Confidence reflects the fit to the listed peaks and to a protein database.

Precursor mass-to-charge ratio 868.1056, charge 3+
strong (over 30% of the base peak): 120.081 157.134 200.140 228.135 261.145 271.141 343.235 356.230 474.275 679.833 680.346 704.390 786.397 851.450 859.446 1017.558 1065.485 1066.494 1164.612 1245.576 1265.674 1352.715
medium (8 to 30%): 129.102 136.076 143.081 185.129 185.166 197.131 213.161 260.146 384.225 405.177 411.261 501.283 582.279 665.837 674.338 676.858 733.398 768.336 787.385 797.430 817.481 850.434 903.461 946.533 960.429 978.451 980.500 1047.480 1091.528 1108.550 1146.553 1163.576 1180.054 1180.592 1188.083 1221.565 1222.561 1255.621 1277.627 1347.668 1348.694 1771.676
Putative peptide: NIINGGSHSDAPIAFQEFMVMPVK
P(correct): 0.90
Mods: none
Theoretical neutral mass: 2601.2720 Da
Share of listed intensity explained: 37%
Backbone bonds with an ion: 10 of 23
Protein match: Enolase (eno, F0RF21)
Position in protein: 147-170
Identified fragments: y3 = 343.24, y4 = 474.28, y6 = 704.39, y7 = 851.45, y8 = 980.50, y9 = 1108.55, y10 = 1255.62, y22++ = 1188.08, b2 = 228.14, b11 = 1066.49, b12++ = 582.28, b14 = 1347.67, b14++ = 674.34, y1-H2O = 129.10, y9-NH3 = 1091.53, a2 = 200.14, int. FQE = 405.18, immonium F = 120.08

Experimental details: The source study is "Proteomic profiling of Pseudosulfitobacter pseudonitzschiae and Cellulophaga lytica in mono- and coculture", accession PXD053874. Species listed for the study: Cellulophaga lytica and Pseudosulfitobacter pseudonitzschiae. Sample conditions: material: cells from agar colonies; medium: RMAR agar (1.2% agar). Enzyme: trypsin. Spectra were recorded on Orbitrap Exploris 480 using HCD fragmentation.